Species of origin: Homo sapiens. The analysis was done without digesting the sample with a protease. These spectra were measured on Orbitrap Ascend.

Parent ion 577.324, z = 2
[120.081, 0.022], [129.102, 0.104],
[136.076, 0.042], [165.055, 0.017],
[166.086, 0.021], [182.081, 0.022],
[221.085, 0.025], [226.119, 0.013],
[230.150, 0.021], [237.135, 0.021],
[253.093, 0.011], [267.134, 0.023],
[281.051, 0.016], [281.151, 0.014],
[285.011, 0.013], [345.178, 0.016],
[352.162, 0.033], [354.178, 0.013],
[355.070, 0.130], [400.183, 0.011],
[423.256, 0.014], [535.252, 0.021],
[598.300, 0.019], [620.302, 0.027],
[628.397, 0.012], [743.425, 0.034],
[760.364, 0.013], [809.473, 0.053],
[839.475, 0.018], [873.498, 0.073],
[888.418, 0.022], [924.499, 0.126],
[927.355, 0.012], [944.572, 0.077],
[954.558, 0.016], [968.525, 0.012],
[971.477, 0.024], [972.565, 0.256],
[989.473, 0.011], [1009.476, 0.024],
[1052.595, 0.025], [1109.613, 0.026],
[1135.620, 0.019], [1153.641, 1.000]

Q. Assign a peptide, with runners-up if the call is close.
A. TKDKRMLVY
P(correct): 0.99

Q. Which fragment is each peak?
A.
immonium Y 136.08
y1 182.08
b2 230.15
y2 281.15
b3 345.18
y6 809.47
b7 873.50
y7 924.50
a8 944.57
b8-18 954.56
b8 972.57
y8 1052.60
precursor 1153.64
Looks chimeric with: YKDQPQQTF/2 at m/z 577.78, with y1 166.09, y2 267.13, b4 535.25, y5 620.30, b6 760.36, b7 888.42, b8 989.47